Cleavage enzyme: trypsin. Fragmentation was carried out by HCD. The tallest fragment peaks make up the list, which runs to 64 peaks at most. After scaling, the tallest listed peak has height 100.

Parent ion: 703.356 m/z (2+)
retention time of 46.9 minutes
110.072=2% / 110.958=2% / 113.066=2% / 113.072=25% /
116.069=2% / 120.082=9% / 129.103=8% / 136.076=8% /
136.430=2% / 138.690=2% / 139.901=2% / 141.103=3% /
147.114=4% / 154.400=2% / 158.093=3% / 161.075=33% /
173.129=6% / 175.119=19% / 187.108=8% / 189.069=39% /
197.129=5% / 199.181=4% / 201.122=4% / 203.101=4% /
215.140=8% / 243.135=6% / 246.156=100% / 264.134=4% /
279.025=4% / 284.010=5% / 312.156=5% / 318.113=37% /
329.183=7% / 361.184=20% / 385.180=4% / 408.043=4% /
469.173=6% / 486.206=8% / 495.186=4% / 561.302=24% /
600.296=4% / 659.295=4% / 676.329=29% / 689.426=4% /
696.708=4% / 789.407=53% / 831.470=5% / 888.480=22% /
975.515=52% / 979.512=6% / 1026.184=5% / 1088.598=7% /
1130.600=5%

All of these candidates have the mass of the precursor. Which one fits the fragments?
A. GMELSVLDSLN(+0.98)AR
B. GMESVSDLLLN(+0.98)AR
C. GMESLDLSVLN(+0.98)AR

A: GMELSVLDSLN(+0.98)AR.

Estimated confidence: 0.99
Interpreted peaks: 158.09 -> y1-NH3; 161.08 -> a2; 173.13 -> internal-LS-CO; 175.12 -> y1; 187.11 -> internal-SV; 189.07 -> b2; 201.12 -> internal-LS; 215.14 -> internal-EL-CO; 243.14 -> internal-EL; 246.16 -> y2; 318.11 -> b3; 361.18 -> y3; 561.30 -> y5; 659.30 -> y6-NH3; 676.33 -> y6; 789.41 -> y7; 888.48 -> y8; 975.52 -> y9; 1088.60 -> y10